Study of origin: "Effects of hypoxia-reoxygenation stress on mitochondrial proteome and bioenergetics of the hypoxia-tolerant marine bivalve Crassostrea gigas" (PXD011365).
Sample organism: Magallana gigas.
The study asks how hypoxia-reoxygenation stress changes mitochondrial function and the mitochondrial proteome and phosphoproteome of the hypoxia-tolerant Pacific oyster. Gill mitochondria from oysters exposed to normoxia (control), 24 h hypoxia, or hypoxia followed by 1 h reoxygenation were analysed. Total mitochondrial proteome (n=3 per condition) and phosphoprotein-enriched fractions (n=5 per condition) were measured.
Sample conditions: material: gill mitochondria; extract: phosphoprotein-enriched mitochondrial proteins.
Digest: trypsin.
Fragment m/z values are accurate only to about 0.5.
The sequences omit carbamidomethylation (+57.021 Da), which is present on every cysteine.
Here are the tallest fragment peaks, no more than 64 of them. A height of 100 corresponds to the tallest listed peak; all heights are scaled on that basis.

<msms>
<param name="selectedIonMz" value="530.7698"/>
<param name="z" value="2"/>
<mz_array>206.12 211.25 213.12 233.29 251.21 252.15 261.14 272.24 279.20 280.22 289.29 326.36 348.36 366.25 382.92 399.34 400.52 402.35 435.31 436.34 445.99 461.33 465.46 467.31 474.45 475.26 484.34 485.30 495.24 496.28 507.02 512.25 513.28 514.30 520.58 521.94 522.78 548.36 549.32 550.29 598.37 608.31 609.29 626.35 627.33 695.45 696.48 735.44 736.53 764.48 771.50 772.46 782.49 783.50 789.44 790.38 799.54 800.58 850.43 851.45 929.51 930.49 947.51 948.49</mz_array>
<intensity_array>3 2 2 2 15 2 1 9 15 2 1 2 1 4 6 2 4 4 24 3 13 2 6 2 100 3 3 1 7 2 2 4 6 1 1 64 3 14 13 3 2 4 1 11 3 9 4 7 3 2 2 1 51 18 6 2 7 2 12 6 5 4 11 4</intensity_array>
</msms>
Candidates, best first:
1. MFSFLYPR: 99%
Theoretical neutral mass: 1059.5212 Da; Explained intensity: 55%; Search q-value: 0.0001; Order not shown by the fragments: P7-R8
Identified fragments: [(272.24, "y2 +PR"), (435.31, "y3 +Y"), (548.36, "y4 +L"), (695.45, "y5 +F"), (782.49, "y6 +S"), (929.51, "y7 +F"), (465.46, "y7^2"), (279.20, "b2 +MF"), (366.25, "b3 +S"), (513.28, "b4 +F"), (626.35, "b5 +L"), (789.44, "b6 +Y"), (764.48, "y6-18"), (495.24, "b4-18"), (608.31, "b5-18"), (771.50, "b6-18"), (251.21, "a2"), (521.94, "precursor-18^2"), (436.34, "y3 iso1"), (496.28, "b4-18 iso1"), (514.30, "b4 iso1"), (609.29, "b5-18 iso1"), (627.33, "b5 iso1"), (696.48, "y5 iso1"), (772.46, "b6-18 iso1"), (783.50, "y6 iso1"), (790.38, "b6 iso1"), (930.49, "y7 iso1")]